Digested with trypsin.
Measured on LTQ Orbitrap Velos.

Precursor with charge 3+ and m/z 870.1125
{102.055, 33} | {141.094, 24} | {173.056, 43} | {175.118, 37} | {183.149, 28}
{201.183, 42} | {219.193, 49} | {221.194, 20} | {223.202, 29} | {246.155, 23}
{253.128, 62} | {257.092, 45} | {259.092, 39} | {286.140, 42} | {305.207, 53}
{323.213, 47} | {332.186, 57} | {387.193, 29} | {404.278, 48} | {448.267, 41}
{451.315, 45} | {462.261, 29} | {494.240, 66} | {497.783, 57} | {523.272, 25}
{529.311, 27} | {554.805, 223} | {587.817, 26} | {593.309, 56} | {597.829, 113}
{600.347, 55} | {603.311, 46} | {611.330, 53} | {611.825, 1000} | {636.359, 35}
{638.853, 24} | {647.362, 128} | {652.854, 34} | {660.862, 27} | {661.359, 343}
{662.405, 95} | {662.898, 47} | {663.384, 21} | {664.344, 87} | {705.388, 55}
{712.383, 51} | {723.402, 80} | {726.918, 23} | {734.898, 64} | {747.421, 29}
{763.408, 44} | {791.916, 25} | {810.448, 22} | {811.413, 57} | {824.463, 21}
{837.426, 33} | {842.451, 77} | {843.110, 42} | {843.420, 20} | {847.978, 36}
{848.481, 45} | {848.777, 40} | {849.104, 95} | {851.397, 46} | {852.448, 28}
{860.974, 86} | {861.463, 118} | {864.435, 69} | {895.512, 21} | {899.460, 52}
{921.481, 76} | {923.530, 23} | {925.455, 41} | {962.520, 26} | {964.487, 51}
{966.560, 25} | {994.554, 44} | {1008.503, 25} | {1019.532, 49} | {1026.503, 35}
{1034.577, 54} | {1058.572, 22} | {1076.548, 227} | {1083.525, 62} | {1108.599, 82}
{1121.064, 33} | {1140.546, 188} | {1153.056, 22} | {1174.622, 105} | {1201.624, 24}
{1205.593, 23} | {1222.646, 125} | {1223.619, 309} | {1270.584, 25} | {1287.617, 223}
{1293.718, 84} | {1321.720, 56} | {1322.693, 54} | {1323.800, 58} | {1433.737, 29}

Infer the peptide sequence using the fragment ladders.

Precursor m/z 870.1125 at 3+ works out to 2607.316 Da neutral mass.

y series | from C-terminus | start H2O + H+ (19.018):
y1 175.118: +156.100 = R
y2 246.155: +71.037 = A
y4 494.240: +248.085 = a gap, perhaps M(+15.99) + T
y5 593.309: +99.069 = V
y6 664.344: +71.035 = A
y7 811.413: +147.069 = F
y8 925.455: +114.042 = N
y9 1026.503: +101.048 = T
y10 1083.525: +57.022 = G
y11 1140.546: +57.021 = G
y12 1287.617: +147.071 = F
The gap from the last y ion to the whole peptide (MH+) is 1320.71, which corresponds to a gap (residues unknown)

The b-ion series, read from the N-terminus, with a start of 1.007 (one proton):
b ion 663.384: +662.377 = a gap (residues unknown)
b ion 810.448: +147.064 = F
b ion 923.530: +113.082 = L/I
b ion 994.554: +71.024 = A
b ion 1108.599: +114.045 = N
b ion 1222.646: +114.047 = N
b ion 1321.720: +99.074 = V

These steps get as far as {662.377}FLANNVFGGTNFAV{248.085}AR, leaving the gaps open. L = Leu or Ile.

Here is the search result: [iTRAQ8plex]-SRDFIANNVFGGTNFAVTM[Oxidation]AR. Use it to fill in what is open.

Gap 662.377 -> [iTRAQ8plex]-SRD (662.365)
Gap 248.085 -> TM[Oxidation] (248.083)
Its calculated mass is 2607.317 Da, and the precursor gives 2607.316.

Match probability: 99%
Peak labels: 175.12 = y1, 246.16 = y2, 332.19 = b3^2+, 462.26 = b5^2+, 494.24 = y4, 497.78 = b6^2+, 529.31 = y5-CH4SO, 554.81 = b7^2+, 593.31 = y5, 600.35 = y6-CH4SO, 603.31 = b8-NH3^2+, 611.83 = b8^2+, 652.85 = b9-NH3^2+, 661.36 = b9^2+, 663.38 = b3, 664.34 = y6, 734.90 = b10^2+, 763.41 = b11^2+, 791.92 = b12^2+, 810.45 = b4, 811.41 = y7, 842.45 = b13^2+, 843.42 = y16^2+, 848.78 = precursor-CH4SO^3+, 849.10 = precursor-CH4SO^3+ 13C, 861.46 = y8-CH4SO, 864.44 = precursor-NH3^3+, 899.46 = b14^2+, 923.53 = b5, 925.46 = y8, 964.49 = b15-NH3^2+, 966.56 = a6, 994.55 = b6, 1008.50 = b16^2+, 1019.53 = y10-CH4SO, 1026.50 = y9, 1076.55 = y11-CH4SO, 1083.53 = y10, 1108.60 = b7, 1140.55 = y11, 1222.65 = b8, 1223.62 = y12-CH4SO, 1270.58 = y12-NH3, 1287.62 = y12, 1293.72 = a9, 1321.72 = b9